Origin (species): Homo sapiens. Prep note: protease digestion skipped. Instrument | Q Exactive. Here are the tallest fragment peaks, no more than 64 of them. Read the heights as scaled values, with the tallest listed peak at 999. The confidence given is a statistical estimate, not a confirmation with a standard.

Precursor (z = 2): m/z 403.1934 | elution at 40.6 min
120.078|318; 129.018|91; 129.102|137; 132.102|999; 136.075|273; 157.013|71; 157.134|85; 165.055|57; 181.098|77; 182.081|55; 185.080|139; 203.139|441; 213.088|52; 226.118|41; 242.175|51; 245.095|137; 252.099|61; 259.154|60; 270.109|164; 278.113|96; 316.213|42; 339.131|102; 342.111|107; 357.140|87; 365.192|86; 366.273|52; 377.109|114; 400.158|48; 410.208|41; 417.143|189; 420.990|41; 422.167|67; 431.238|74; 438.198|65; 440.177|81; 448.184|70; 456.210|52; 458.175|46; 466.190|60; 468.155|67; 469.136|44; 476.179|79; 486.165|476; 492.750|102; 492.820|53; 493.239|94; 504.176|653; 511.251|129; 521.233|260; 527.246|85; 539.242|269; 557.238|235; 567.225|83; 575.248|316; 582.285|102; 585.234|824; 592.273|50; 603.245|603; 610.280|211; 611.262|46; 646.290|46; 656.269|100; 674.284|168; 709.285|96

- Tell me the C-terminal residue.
  L/I = leucine or isoleucine.

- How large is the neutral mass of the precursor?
  804.372 Da [(m/z − 1.00728) × 2].

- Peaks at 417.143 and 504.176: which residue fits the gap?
  The distance between the peaks is 87.033, which fits the residue mass of serine (S), 87.032.

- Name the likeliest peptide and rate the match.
  M[Oxidation]PDGSVAL (99%)

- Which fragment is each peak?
  132.102 → y1
585.234 → b6-H2O
504.176 → b5
603.245 → b6
486.165 → b5-H2O
203.139 → y2
575.248 → a6
539.242 → b6-CH4SO
610.280 → b7-CH4SO
417.143 → b4
674.284 → b7
270.109 → internal-PDG
245.095 → b2
342.111 → b3-H2O
656.269 → b7-H2O
357.140 → internal-PDGS
527.246 → internal-PDGSVA
440.177 → b5-CH4SO
476.179 → a5
181.098 → b2-CH4SO
213.088 → internal-PD
456.210 → internal-PDGSV
646.290 → a7

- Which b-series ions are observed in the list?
  b2, b4, b5, b6 and b7.

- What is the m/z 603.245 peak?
  m/z 603.245 is assigned as b6, that is, the first 6 residues (MPDGSV), charge 1+.

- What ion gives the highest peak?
  The ion y1 gives the peak at m/z 132.102; it corresponds to the last residue (L), charge 1+.